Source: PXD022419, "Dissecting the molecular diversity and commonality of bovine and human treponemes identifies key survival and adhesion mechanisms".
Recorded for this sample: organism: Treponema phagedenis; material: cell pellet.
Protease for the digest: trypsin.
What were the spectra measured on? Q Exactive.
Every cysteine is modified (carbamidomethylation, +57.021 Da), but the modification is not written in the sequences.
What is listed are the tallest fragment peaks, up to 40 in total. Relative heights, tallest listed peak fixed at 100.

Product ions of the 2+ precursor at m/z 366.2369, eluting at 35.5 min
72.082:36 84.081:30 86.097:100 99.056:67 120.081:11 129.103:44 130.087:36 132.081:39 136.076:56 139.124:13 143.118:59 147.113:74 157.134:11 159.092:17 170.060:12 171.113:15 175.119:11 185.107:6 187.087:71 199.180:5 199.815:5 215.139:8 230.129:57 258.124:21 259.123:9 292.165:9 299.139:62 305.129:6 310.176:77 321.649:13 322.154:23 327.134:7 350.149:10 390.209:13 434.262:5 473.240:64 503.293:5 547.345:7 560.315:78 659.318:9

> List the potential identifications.
LAISSLK
Reliability: 0.95
Also possible: -

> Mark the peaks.
- L/I immonium, 86.097
- y1, 147.113
- y1-H2O, 129.103
- y1-NH3, 130.087
- K-NH3 immonium, 84.081
- a2, 157.134
- y5, 547.345
- y4, 434.262

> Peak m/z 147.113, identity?
m/z: 147.113 | Ion: y1 | Description: the last residue (K), charge 1+

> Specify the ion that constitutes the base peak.
The peak at m/z 86.097 belongs to L/I immonium, i.e. the immonium ion of leucine or isoleucine.

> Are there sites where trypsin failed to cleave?
None present.

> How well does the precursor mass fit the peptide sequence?
The m/z should be 366.2367 in theory, so the error is +0.5 ppm.